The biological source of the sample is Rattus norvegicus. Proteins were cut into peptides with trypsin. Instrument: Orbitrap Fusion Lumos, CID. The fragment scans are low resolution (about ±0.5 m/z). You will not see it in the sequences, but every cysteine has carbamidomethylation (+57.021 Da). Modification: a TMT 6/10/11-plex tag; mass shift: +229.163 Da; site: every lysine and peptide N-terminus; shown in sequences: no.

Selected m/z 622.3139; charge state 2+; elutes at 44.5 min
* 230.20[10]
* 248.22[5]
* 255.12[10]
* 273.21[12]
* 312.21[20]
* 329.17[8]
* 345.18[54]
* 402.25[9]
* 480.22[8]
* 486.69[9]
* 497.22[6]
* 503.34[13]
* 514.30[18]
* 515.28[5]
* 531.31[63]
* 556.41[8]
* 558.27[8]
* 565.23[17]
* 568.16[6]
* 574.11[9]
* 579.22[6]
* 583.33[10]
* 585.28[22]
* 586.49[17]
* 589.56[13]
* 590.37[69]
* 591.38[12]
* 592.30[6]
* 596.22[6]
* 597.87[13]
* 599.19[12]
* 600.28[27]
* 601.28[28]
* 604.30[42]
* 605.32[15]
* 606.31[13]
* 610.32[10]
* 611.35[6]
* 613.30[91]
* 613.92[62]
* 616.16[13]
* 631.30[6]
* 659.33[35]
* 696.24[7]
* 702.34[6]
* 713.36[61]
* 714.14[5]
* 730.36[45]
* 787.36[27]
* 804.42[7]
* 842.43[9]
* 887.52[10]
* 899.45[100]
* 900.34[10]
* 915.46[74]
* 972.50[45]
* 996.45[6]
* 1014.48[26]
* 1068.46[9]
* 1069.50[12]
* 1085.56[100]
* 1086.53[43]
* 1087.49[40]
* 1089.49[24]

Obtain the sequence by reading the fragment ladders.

The neutral mass is 1242.613 Da for the 2+ precursor at m/z 622.3139.

y series | from C-terminus | start H2O + H+ (19.018):
y 329.17: +310.15 = maybe F + Y, or M(+15.99) + Y; order not shown
y 514.30: +185.13 = maybe A + N, or G + Q; order not shown
y 585.28: +70.98 = A
y 713.36: +128.08 = Q
y 842.43: +129.07 = E
y 899.45: +57.02 = G
Interval from the last y ion to the full peptide (MH+): 344.17 = D with the terminal +229.16

b ladder, starting at 1.007 for a proton, read from the N-terminus:
b1 345.18: +344.17 = D with the terminal +229.16
b2 402.25: +57.07 = G
b3 531.31: +129.06 = E
b4 659.33: +128.02 = Q
b5 730.36: +71.03 = A
b6 787.36: +57.00 = G
b7 915.46: +128.10 = Q
b8 972.50: +57.04 = G
b9 1069.50: +97.00 = P
From the end of the b ladder to the whole peptide (MH+, less water): 156.11 = R

The peptide that matches is DGEQAGQGPR, with a calculated mass of 1242.616 Da.

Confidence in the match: almost certain, 99%
What each peak is: y2-NH3 255.12 | y3-NH3 312.21 | y3 329.17 | b1 345.18 | b2 402.25 | y5-NH3 497.22 | a3 503.34 | y5 514.30 | y5 isotope 515.28 | b3 531.31 | y6 585.28 | p-H2O 2+ 613.30 | a4 631.30 | b4 659.33 | a5 702.34 | y7 713.36 | b5 730.36 | b6 787.36 | y8 842.43 | y9 899.45 | y9 isotope 900.34 | b7 915.46 | b8 972.50 | b9 1069.50